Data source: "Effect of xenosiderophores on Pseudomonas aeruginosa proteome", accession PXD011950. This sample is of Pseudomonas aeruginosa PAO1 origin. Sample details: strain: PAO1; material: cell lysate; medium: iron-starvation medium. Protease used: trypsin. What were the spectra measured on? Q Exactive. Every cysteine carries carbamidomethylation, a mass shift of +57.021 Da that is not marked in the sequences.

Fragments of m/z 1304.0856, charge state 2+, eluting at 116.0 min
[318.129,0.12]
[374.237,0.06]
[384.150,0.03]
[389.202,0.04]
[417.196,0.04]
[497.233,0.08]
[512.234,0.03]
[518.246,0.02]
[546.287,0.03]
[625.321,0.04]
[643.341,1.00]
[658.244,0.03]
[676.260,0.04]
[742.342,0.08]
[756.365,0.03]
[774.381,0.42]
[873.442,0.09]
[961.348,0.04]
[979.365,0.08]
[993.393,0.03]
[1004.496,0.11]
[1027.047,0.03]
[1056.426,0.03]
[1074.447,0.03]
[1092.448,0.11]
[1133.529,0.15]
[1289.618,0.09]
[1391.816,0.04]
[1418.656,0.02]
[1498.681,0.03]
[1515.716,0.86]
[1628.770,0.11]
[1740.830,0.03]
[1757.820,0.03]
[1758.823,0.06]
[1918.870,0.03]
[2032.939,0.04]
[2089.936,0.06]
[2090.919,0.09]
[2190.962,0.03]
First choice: TTDVTGN(deam)CELPEGVEMVMPGDNIK
Probability correct: 65%
Peaks accounted for:
[318.129,0.12] b3
[374.237,0.06] y3
[384.150,0.03] int PGDN
[389.202,0.04] a4
[417.196,0.04] b4
[497.233,0.08] int PGDNI
[512.234,0.03] int PEGVE
[518.246,0.02] b5
[546.287,0.03] y5
[625.321,0.04] y6-H2O
[643.341,1.00] y6
[658.244,0.03] unknown
[676.260,0.04] unknown
[742.342,0.08] unknown
[756.365,0.03] y7-H2O
[774.381,0.42] y7
[873.442,0.09] y8
[961.348,0.04] b9-H2O
[979.365,0.08] b9
[993.393,0.03] unknown
[1004.496,0.11] y9
[1027.047,0.03] unknown
[1056.426,0.03] unknown
[1074.447,0.03] b10-H2O
[1092.448,0.11] b10
[1133.529,0.15] y10
[1289.618,0.09] y12
[1391.816,0.04] unknown
[1418.656,0.02] y13
[1498.681,0.03] y14-NH3
[1515.716,0.86] y14
[1628.770,0.11] y15
[1740.830,0.03] y16-NH3
[1757.820,0.03] y16
[1758.823,0.06] y16 13C
[1918.870,0.03] unknown
[2032.939,0.04] unknown
[2089.936,0.06] y19
[2090.919,0.09] unknown
[2190.962,0.03] y20